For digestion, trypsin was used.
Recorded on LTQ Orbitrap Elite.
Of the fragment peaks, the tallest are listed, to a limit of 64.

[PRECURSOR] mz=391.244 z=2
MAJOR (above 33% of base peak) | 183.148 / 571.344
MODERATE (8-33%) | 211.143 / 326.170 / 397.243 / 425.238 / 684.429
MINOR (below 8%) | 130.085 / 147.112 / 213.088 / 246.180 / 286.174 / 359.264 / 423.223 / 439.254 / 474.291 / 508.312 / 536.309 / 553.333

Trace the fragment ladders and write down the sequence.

The neutral mass of the precursor (m/z 391.244, 2+) is 780.473 Da.

Series: y; read from: C-terminus; start: water plus a proton (19.018):
y1 147.112: +128.094 = K
y2 246.180: +99.068 = V
y3 359.264: +113.084 = L/I
y4 474.291: +115.027 = D
y5 571.344: +97.053 = P
y6 684.429: +113.085 = L/I
From the final y ion to the whole peptide (MH+): 97.05 = P

Starting from a proton (1.007), the b series reads from the N-terminus:
b2 211.143: +210.136 = possibly L/I + P (order not shown)
b4 423.223: +212.080 = possibly D + P (order not shown)
b5 536.309: +113.086 = L/I
Subtracting water and the last b ion from MH+: 227.16 = possibly K + V (order not shown)

For the matched peptide, PLPDLVK, the calculated mass is 780.475 Da. These steps cannot tell L from I.

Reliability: high, 99%
Peak labels: 130.085 is y1-NH3; 147.112 is y1; 183.148 is a2; 211.143 is b2; 213.088 is internal PD; 246.180 is y2; 286.174 is y5++; 326.170 is internal LPD; 359.264 is y3; 423.223 is b4; 425.238 is internal PDLV; 439.254 is internal LPDL; 474.291 is y4; 508.312 is a5; 536.309 is b5; 553.333 is y5-H2O; 571.344 is y5; 684.429 is y6